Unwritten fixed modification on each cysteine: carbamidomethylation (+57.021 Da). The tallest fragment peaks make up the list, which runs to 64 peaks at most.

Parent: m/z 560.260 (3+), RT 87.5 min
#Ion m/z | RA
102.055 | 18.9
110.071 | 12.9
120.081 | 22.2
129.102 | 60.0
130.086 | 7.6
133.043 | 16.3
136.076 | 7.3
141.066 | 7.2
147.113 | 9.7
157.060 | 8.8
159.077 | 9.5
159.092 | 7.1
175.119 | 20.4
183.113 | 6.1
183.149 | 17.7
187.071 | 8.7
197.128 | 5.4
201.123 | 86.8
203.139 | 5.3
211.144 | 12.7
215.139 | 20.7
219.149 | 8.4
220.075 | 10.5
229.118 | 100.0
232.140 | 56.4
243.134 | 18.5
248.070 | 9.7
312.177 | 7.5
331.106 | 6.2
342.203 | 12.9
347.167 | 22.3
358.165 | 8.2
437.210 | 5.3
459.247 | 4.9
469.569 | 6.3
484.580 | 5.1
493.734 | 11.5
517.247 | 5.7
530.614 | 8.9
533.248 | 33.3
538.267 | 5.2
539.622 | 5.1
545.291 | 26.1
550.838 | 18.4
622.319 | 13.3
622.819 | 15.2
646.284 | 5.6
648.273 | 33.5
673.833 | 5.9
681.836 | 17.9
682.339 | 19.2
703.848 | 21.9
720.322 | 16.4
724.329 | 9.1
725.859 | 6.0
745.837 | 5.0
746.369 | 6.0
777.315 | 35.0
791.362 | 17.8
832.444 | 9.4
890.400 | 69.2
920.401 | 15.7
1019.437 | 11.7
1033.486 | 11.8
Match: CSTSPLLEACTFHR
Posterior probability: 99%
Mods: only the fixed ones; Theoretical neutral mass: 1677.7603 Da; Bond coverage: 9 of 13; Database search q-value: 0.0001
Ions assigned: 102.055 imm. E, 110.071 imm. H, 120.081 imm. F, 133.043 a1, 175.119 y1, 220.075 a2, 248.070 b2, 312.177 y2, 331.106 b3-H2O, 459.247 y3, 517.247 y8(2+), 622.319 y10(2+), 622.819 y10(2+) isotope, 646.284 b6, 720.322 y5, 791.362 y6, 920.401 y7, 1033.486 y8

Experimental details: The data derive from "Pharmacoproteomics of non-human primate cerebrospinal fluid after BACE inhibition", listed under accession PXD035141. Biological source: Macaca mulatta. Peptides were produced with trypsin as the protease. Fragment spectra were generated by HCD and measured on Q Exactive.